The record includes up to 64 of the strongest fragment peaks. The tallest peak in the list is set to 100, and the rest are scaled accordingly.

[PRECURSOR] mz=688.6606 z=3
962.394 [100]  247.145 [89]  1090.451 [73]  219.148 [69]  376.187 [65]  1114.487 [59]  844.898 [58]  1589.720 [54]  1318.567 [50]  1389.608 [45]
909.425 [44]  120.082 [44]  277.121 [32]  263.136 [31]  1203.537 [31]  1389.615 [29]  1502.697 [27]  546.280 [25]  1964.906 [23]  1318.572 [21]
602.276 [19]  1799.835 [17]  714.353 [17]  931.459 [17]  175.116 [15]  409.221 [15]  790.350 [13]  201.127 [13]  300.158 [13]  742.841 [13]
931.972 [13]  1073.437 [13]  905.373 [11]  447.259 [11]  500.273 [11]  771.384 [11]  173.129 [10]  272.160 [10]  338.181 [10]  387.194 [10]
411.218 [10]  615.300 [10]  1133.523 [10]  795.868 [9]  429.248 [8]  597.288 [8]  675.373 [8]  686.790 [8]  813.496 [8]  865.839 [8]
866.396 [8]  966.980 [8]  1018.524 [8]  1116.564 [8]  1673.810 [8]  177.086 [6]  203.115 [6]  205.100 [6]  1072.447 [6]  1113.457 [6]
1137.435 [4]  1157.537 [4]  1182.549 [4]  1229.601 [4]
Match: VFEVSLADLQGDEDHAYR (prob. 0.99)
Elemental formula: C90H134N24O32
Explained intensity: 71%
Bond coverage: 16 of 17
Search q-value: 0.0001
Order not shown by the fragments: E13-D14
Fragment matches:
  120.08 imm. F
  175.12 y1
  219.15 a2
  247.15 b2
  272.16 internal SLA
  277.12 internal FE
  300.16 internal LAD
  338.18 y2
  376.19 b3
  409.22 y3
  546.28 y4
  602.28 y10^2
  675.37 b6
  686.79 y12-17^2
  742.84 y13-18^2
  790.35 y6
  844.90 y15^2
  905.37 y7
  909.43 y16^2
  962.39 y8
  1072.45 y9-18
  1073.44 y9-17
  1090.45 y9
  1203.54 y10
  1318.57 y11
  1389.61 y12
  1502.70 y13
  1589.72 y14
  1799.84 y16-18
  1964.91 y17

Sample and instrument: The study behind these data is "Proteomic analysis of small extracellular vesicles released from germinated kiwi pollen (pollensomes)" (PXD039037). Taxonomy: Actinidia chinensis. Sample conditions: material: extracellular vesicles from pollen; treatment: germinated pollen; medium: germination medium (10% sucrose, boric acid, calcium nitrate). The enzyme used for digestion was trypsin. The data come from TripleTOF 6600.